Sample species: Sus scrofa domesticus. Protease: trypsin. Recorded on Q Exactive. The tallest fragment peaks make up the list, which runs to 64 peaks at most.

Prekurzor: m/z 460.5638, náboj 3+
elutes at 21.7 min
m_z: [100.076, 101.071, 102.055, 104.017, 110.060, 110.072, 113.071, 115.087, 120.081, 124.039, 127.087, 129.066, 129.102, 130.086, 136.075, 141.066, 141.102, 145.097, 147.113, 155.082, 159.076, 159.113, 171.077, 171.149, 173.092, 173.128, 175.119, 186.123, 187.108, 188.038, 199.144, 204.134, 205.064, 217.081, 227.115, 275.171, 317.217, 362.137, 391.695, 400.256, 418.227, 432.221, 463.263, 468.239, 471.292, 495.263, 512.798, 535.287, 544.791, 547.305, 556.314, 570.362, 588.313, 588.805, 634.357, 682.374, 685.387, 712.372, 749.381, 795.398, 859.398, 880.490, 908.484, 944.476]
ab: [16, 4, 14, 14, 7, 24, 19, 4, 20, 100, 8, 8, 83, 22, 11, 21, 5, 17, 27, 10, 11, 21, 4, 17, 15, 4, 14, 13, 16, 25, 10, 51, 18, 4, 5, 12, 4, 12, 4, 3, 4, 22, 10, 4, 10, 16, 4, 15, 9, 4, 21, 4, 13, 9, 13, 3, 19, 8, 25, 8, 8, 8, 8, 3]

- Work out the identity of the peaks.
  129.10 y1-H2O; 130.09 y1-NH3; 141.07 b2-CH4SO; 147.11 y1; 159.11 y3^2+; 186.12 y2-H2O; 187.11 y2-NH3; 204.13 y2; 205.06 b2; 317.22 y3; 400.26 y4-CH4SO; 463.26 y9-CH4SO^2+; 471.29 y5-CH4SO; 495.26 y9^2+; 535.29 y5; 556.31 y11-CH4SO^2+; 588.31 y11^2+

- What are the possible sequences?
  GM[Oxidation]SVSRPNAM[Oxidation]IGK, secure

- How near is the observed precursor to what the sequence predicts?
  The error is -0.1 ppm, given a calculated m/z of 460.5638.

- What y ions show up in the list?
  y1, y2, y3, y5, y9 and y11.

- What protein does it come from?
  Beta-1,4-galactosyltransferase (A0A8D1QSG9), residues 328 to 340; it is shared, with other genes numbering 4.

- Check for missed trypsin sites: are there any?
  No missed cleavages.